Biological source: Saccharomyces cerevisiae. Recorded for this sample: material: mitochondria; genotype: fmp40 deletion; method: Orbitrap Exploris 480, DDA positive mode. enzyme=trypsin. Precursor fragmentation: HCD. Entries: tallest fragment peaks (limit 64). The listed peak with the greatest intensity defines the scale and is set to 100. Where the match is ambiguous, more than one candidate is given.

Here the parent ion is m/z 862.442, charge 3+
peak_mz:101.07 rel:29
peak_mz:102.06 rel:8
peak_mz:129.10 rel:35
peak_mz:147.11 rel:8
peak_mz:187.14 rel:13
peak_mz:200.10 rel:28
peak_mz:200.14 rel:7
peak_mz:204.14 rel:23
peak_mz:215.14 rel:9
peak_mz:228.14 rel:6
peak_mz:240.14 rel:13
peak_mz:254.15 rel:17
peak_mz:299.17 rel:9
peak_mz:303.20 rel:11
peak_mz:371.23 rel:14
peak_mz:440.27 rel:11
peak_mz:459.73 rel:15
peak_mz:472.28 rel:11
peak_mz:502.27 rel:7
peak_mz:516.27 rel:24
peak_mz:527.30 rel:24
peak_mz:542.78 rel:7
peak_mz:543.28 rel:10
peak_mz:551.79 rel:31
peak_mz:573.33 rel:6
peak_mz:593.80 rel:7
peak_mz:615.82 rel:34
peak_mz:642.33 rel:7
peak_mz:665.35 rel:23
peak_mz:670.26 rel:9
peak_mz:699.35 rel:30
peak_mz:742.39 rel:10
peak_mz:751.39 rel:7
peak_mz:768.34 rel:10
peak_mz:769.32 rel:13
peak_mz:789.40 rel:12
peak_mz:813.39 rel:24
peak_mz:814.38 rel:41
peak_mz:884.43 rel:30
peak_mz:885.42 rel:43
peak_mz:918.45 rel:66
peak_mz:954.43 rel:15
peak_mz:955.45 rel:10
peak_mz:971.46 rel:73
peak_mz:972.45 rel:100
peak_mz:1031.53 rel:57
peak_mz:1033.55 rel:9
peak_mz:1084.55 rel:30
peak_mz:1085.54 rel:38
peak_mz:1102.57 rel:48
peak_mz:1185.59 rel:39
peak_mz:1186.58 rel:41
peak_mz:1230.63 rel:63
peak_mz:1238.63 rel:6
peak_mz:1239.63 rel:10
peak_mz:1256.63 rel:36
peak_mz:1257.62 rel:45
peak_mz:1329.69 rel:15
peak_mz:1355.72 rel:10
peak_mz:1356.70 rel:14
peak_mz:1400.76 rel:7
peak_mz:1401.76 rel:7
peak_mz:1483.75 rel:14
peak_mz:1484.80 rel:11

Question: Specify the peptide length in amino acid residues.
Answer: It has 25 residues.

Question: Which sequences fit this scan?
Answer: KEITTSEEIAQVATISANGDSHVGK [0.99]

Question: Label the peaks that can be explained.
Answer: y10 = 971.46, b8 = 918.45, b11 = 1230.63, b9 = 1031.53, b10 = 1102.57, y12 = 1185.59, b10-17 = 1085.54, y13 = 1256.63, y1-18 = 129.10, b11^2 = 615.82, b10^2 = 551.79, y11 = 1084.55, y7 = 699.35, y9 = 884.43, immonium Q = 101.07, internal AQ = 200.10, y5 = 527.30, y8 = 813.39, b9^2 = 516.27, y2 = 204.14, b12^2 = 665.35, y10-17 = 954.43, b12 = 1329.69, b8^2 = 459.73, y15 = 1483.75, b3 = 371.23, b2-18 = 240.14, internal IT-28 = 187.14, b7 = 789.40, b4 = 472.28, y3 = 303.20, y4 = 440.27, internal IT = 215.14, internal AQV = 299.17, immonium E = 102.06, y1 = 147.11, y6 = 642.33, b14^2 = 751.39, b10-18^2 = 542.78, internal QV-28 = 200.14, b5 = 573.33, internal QV = 228.14, y13-18 = 1238.63